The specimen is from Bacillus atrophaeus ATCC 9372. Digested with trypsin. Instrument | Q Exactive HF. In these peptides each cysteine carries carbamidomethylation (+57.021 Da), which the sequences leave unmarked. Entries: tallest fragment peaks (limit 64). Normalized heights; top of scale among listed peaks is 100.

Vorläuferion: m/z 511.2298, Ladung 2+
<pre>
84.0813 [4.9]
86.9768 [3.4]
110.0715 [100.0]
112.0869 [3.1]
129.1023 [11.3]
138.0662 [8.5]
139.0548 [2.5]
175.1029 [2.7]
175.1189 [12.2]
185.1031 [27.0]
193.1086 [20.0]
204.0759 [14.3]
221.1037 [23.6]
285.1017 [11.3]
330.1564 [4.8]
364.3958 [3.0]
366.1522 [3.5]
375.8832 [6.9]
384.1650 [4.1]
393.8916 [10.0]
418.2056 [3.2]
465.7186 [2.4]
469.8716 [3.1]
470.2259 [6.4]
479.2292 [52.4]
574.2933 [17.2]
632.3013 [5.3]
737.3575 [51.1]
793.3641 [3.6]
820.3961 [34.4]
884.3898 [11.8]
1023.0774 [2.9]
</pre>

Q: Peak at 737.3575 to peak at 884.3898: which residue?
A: A difference of 147.0323 is observed; it matches methionine (M) with oxidation, residue mass 147.0354.

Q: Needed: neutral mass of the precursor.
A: (m/z − 1.00728) × 2 = 1020.445 Da.

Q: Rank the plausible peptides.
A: HM[+15.9949]YGVNER
Confidence: very high

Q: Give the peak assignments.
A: 110.0715 = imm(H), 112.0869 = imm(R-NH3), 175.1189 = y1, 221.1037 = b2-CH4SO, 285.1017 = b2, 384.1650 = b3-CH4SO, 418.2056 = y3, 479.2292 = precursor-CH4SO^2, 574.2933 = y5, 737.3575 = y6, 820.3961 = y7-CH4SO, 884.3898 = y7

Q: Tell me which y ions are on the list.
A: y1, y3, y5, y6 and y7.

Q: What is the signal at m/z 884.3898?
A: m/z 884.3898, ion y7, the last 7 residues (MYGVNER), charge 1+.